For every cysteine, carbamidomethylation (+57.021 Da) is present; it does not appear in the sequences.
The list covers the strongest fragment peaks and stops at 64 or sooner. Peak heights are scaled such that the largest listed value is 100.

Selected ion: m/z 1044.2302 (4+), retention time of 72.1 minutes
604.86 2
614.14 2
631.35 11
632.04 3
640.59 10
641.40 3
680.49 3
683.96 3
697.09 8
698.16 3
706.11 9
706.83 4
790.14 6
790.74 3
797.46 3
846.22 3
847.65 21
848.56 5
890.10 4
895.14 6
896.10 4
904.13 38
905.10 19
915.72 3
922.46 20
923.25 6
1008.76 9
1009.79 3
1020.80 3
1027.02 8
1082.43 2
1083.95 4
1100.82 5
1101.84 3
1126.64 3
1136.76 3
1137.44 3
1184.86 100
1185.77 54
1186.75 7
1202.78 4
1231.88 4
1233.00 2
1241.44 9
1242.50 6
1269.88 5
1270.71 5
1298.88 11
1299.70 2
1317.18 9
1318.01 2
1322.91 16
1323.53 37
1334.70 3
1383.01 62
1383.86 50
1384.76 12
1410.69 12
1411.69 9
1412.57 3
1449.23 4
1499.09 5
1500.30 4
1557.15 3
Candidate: AHCLSEVEHDTMPADLPAIAADFVEDQEVCKNYAEAK - 0.98
Monoisotopic mass: 4172.8765 Da
Mass error: +3.6 ppm
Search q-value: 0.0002
Source protein: Albumin (Alb, P07724)
Protein positions: 311-347
Assigned peaks:
* 631.35 = b11-H2O++
* 640.59 = b11++
* 706.11 = b12++
* 797.46 = b7
* 847.65 = b15++
* 904.13 = b16++
* 922.46 = y25+++
* 1008.76 = y17++
* 1082.43 = y9
* 1184.86 = y21++
* 1241.44 = y22++
* 1298.88 = y23++
* 1322.91 = y35+++
* 1383.01 = y25++
* 1410.69 = b12
* 1411.69 = b12 M+1

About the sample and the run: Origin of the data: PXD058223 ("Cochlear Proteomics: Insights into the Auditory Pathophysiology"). The sample under study is from Mus musculus. Conditions of this sample: strain: BALB/c; material: cochlea. Digested with trypsin. Mass spectrometer: LTQ Orbitrap Velos. Fragmentation method: CID. Fragments were measured at unit resolution, so match them within 0.5 m/z.